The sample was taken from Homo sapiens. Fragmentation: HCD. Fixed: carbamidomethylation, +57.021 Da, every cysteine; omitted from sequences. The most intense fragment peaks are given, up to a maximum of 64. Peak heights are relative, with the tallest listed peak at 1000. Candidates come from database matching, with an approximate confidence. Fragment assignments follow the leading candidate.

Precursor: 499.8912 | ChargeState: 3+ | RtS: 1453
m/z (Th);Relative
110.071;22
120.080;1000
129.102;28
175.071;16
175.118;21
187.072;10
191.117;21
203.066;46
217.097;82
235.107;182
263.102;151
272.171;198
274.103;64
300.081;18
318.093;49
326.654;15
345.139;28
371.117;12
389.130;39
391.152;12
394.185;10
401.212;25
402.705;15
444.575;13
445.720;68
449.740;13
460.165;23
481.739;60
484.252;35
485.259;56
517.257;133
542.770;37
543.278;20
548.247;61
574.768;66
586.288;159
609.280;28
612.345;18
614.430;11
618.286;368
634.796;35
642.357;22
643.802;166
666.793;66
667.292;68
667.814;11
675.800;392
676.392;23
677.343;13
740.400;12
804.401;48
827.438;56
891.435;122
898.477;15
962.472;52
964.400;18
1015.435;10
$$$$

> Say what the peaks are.
120.080 F immonium; 175.071 int. DS-CO; 175.118 y1; 187.072 int. DA; 203.066 int. DS; 235.107 a2; 263.102 b2; 272.171 y2; 274.103 int. SDA; 300.081 int. DSD-H2O; 318.093 int. DSD; 345.139 int. SDAA; 389.130 int. DSDA; 401.212 y3; 402.705 y6++; 449.740 y8-CH4SO++; 481.739 y8++; 484.252 y4-CH4SO; 485.259 y9-CH4SO++; 517.257 y9++; 542.770 y10-CH4SO++; 548.247 y4; 574.768 y10++; 586.288 y11-CH4SO++; 609.280 y11-H2O++; 612.345 y5-CH4SO; 618.286 y11++; 643.802 y12-CH4SO++; 666.793 y12-H2O++; 667.292 y12-NH3++; 675.800 y12++; 740.400 y6-CH4SO; 804.401 y6; 827.438 y7-CH4SO; 891.435 y7; 898.477 y8-CH4SO; 962.472 y8

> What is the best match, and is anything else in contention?
FDSDAASQKM(+15.99)EPR
Conf.: 99%